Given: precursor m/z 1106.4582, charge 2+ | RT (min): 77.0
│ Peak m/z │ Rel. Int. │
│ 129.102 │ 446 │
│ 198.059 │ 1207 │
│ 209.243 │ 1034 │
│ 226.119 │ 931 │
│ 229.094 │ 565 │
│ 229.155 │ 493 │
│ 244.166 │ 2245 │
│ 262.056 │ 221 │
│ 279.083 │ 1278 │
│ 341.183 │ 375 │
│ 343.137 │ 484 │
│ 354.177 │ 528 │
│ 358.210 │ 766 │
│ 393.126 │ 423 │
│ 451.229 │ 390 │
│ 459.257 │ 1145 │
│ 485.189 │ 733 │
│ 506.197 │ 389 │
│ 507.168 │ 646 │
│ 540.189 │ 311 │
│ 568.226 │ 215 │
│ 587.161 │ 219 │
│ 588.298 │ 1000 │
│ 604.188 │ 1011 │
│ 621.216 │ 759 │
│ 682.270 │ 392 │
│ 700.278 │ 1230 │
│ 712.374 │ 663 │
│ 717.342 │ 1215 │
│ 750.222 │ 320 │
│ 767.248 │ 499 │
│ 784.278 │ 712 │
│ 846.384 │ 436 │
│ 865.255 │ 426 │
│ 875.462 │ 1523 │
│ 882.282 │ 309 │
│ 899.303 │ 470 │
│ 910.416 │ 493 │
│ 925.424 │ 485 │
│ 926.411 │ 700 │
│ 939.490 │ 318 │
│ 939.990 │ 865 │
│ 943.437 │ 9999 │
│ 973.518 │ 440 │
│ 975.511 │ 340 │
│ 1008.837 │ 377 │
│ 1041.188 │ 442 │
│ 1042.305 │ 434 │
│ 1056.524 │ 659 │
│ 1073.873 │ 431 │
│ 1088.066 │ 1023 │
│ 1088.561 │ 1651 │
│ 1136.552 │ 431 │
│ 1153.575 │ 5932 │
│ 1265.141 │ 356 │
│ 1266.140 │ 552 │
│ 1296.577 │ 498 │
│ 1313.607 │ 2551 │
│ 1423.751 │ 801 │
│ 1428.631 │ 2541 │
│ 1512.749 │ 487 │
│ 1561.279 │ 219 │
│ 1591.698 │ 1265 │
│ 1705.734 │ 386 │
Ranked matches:
  MM[+15.9949]NNNYDC[+57.0215]PLPEEETNPK (80%)
  M[+15.9949]MNNNYDC[+57.0215]PLPEEETNPK (20%)
Too few site-determining ions to place the modification firmly.
Protein's organism: Homo sapiens; Measured neutral mass: 2210.902 Da
Peaks accounted for, taking the likeliest candidate: 244.166 y2+; 358.210 y3+; 459.257 y4+; 588.298 y5+; 717.342 y6+; 846.384 y7+; 943.437 y8+; 1056.524 y9+; 1153.575 y10+; 1313.607 y11+; 1428.631 y12+; 1591.698 y13+; 1705.734 y14+; 279.083 b2+; 393.126 b3+; 507.168 b4+; 621.216 b5+; 784.278 b6+; 899.303 b7+; 129.102 y1-H2O+; 341.183 y3-NH3+; 925.424 y8-H2O+; 926.411 y8-NH3+; 1136.552 y10-NH3+; 1296.577 y11-NH3+; 604.188 b5-NH3+; 767.248 b6-NH3+; 882.282 b7-NH3+; 1042.305 b8-NH3+; 229.094 internal NN; 343.137 internal NNN; 485.189 internal PEEE; 506.197 internal NNNY; 700.278 internal PEEETN

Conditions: The sample was sourced from Homo sapiens. Sample conditions: material: stimulated saliva; extract: LysC and trypsin digest; method: nano-LC C18 reversed phase, Q Exactive HF, top12 DDA HCD. Cleaved with trypsin. How were the ions fragmented? By HCD.